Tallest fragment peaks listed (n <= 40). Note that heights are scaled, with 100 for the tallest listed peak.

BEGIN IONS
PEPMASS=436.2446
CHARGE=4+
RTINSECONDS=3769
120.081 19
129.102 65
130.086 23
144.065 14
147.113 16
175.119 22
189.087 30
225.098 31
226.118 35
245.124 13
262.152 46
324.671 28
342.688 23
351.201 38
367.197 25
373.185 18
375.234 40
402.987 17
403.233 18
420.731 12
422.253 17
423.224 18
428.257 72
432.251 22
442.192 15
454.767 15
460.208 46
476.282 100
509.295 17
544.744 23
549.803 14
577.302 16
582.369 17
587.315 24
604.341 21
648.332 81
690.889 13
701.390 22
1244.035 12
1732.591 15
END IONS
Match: DTKDSRPKLPQTLSR
Conf.: 99%
Modifications: none; Molecular formula: C73H128N24O25; Mass error: +0.6 ppm; Share of listed intensity explained: 52%; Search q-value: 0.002; Source protein: Anterior gradient protein 2 homolog (AGR2, O95994); Taxon: Homo sapiens; Order not fixed by the main ion series: D1-T2, K3-D4, S5-L9
Assignments:
y(4): 476.282
y(11)+++: 428.257
y(2): 262.152
b(4): 460.208
y(3): 375.234
y(6)++: 351.201
int(PQ): 226.118
a(2): 189.087
y(5)-NH3: 587.315
y(6)-NH3++: 342.688
y(6): 701.390
y(1): 175.119
y(5): 604.341
y(13)+++: 509.295
b(4)-H2O: 442.192
y(2)-NH3: 245.124
y(12)-NH3++: 690.889

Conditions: The origin of the sample is Homo sapiens. Experimental condition: material: cell line lysate, R-catcher-enriched proteins; treatment: R-catcher pull-down (N-terminal arginylation binder); extract: whole-protein tryptic digest, high-pH RPLC fractionated; fraction: high-pH fraction 10. The digestion used trypsin. Data were collected with HCD fragmentation on Q Exactive.